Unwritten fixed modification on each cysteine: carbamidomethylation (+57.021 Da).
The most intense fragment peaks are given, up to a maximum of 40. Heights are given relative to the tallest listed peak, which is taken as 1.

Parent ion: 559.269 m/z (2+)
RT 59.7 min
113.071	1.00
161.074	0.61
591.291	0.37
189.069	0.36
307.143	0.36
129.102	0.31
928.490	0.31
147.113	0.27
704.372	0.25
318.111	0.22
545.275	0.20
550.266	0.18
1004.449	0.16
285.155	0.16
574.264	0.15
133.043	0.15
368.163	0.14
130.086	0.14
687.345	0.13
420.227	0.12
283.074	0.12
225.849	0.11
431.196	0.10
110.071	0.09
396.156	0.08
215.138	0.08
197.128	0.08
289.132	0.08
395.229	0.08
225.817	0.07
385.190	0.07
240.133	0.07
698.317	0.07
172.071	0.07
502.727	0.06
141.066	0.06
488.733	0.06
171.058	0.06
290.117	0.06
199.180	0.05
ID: GMEILGN(-17.03)LCK 50%
Neutral mass: 1116.523 Da
Marked peaks:
y1: 147.113
y2: 307.143
y3: 420.227
y5: 574.264
y6: 687.345
b2: 189.069
b3: 318.111
b4: 431.196
b7: 698.317
y1-H2O: 129.102
y1-NH3: 130.086
y2-H2O: 289.132
b2-H2O: 171.058
a2: 161.074
a3: 290.117
parent-H2O^2: 550.266
imm(C(cam)): 133.043

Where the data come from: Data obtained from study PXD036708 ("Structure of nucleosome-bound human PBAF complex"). The sample under study is from Homo sapiens. Sample conditions: strain: Expi293F; material: purified recombinant PBAF complex bound to acetylated nucleosome; treatment: DSS cross-linking with ADP-BeF3. The peptides result from digestion with trypsin. The instrument was Q Exactive, and the fragmentation method was HCD.